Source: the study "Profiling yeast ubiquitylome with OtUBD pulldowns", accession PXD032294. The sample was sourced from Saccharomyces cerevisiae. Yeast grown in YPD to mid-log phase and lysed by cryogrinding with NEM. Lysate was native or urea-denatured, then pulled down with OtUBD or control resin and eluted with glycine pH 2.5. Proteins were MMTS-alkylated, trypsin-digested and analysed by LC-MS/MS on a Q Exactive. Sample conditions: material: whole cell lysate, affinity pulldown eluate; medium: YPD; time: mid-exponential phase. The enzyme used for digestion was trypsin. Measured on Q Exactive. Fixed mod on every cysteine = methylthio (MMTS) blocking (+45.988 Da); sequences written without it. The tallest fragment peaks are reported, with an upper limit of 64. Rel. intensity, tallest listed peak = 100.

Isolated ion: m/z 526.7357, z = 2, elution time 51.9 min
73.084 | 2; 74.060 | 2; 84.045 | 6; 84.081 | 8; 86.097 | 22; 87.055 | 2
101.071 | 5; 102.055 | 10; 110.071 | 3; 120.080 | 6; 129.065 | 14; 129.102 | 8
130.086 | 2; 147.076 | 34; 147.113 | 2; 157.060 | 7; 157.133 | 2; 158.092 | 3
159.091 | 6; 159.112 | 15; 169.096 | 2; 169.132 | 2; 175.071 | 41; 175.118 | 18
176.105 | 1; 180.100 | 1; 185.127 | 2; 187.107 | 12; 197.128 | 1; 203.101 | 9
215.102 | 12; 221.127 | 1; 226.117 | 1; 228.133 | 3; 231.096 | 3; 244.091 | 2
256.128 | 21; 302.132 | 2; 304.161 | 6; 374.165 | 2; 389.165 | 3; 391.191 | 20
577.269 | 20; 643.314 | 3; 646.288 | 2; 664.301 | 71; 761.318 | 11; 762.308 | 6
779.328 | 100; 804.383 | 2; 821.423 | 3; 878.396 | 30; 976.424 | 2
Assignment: SSVDSWSER
Estimated probability: 0.99
Mods: none
Molecular formula: C43H65N13O18
Calculated monoisotopic mass: 1051.4571 Da
Mass error: -0.2 ppm
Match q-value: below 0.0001
Taxon: Saccharomyces cerevisiae
Residues whose order the peaks leave open: none
Peaks accounted for: 84.05 = immonium E-H2O | 102.06 = immonium E | 147.08 = a2 | 157.06 = b2-H2O | 158.09 = y1-NH3 | 159.09 = immonium W | 159.11 = int(SV-CO) | 169.10 = int(SV-H2O) | 175.07 = b2 | 175.12 = y1 | 187.11 = int(SV) | 215.10 = int(VD) | 256.13 = b3-H2O | 302.13 = int(SVD) | 304.16 = y2 | 374.17 = y3-NH3 | 389.17 = b4 | 391.19 = y3 | 577.27 = y4 | 646.29 = y5-H2O | 664.30 = y5 | 761.32 = y6-H2O | 762.31 = y6-NH3 | 779.33 = y6 | 878.40 = y7